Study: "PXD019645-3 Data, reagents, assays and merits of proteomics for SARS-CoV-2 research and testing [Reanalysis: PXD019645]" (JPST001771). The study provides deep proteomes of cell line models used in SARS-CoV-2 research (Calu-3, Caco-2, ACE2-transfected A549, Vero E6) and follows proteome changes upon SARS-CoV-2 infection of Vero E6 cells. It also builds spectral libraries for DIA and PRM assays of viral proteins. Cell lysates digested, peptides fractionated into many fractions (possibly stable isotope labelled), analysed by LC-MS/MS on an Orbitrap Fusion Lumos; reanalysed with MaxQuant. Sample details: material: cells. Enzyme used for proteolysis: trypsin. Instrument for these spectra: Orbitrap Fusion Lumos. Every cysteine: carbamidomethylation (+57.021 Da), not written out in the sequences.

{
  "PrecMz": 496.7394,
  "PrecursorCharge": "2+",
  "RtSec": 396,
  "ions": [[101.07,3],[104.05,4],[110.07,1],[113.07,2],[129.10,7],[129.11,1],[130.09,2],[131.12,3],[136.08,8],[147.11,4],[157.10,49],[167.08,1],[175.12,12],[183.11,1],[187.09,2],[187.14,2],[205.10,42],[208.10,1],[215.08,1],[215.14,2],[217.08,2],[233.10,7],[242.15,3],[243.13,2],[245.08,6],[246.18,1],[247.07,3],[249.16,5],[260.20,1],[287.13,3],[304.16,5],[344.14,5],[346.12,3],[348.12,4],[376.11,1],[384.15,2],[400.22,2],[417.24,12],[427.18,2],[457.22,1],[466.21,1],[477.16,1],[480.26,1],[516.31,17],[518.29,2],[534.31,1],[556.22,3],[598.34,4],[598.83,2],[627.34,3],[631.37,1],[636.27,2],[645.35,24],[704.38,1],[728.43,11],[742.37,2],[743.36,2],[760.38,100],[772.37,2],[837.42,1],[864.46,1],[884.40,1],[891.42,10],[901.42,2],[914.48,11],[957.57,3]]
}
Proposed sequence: TMDEVIER, very strong, 99%
PTMs: none
Calculated monoisotopic mass: 991.4644 Da
Explained intensity: 64%
Neutral mass: 991.464 Da
Explained peaks: 760.38 y6, 205.10 a2, 645.35 y5, 516.31 y4, 175.12 y1, 417.24 y3, 891.42 y7, 233.10 b2, 245.08 DE internal, 344.14 DEV internal, 304.16 y2, 348.12 b3, 104.05 imm. M, 247.07 MD internal, 287.13 y2-NH3, 627.34 y5-H2O, 243.13 IE internal, 743.36 y6-NH3, 400.22 y3-NH3, 742.37 y6-H2O, 217.08 DE-CO internal, 215.14 IE-CO internal, 477.16 b4, 376.11 MDE internal, 215.08 b2-H2O, 457.22 DEVI internal, 129.11 imm. R
Another precursor seems to contribute: YIQQTKPLTLER/3 at m/z 497.28, with 518.29 y4, 631.37 y5, 728.43 y6, 957.57 y8